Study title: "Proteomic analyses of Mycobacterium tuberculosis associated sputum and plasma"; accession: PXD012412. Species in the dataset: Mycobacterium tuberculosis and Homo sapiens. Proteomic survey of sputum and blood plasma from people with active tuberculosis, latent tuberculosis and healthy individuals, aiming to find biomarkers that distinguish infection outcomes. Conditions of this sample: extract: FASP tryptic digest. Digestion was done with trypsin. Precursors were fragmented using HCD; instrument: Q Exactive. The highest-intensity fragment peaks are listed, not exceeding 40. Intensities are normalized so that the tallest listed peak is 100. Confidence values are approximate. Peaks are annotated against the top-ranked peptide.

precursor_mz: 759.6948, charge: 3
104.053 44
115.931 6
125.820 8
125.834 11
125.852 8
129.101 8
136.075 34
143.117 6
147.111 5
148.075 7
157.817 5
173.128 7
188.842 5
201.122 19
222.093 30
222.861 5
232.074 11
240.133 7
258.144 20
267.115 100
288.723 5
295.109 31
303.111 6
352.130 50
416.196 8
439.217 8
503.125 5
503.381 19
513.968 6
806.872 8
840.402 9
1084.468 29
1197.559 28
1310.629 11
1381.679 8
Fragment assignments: {"M immonium": 104.053, "y1-H2O": 129.101, "Y immonium": 136.075, "y1": 147.111, "int IS-CO": 173.128, "int IS": 201.122, "int CQ": 232.074, "y2-H2O": 258.144, "a2": 267.115, "b2": 295.109, "int CQA": 303.111, "b3": 352.130, "int LCQA": 416.196, "y3": 439.217, "y14++": 806.872, "y7": 840.402, "y9": 1084.468, "y10": 1197.559, "y11": 1310.629, "y12": 1381.679}
Candidates:
1) MYGISLCQAILDETKGDYEK (0.99)
Chemical formula: C99H157N23O34S2 | Error: -3.5 ppm | Matched intensity: 77% | From protein: Annexin A1 (ANXA1, P04083) | Position in protein: 318-337 | Protein's organism: Homo sapiens | Measured neutral mass: 2276.063 Da | Residues whose order the peaks leave open: M1-Y2, I4-L6, C7-Q8, D12-E13, T14-D17, Y18-E19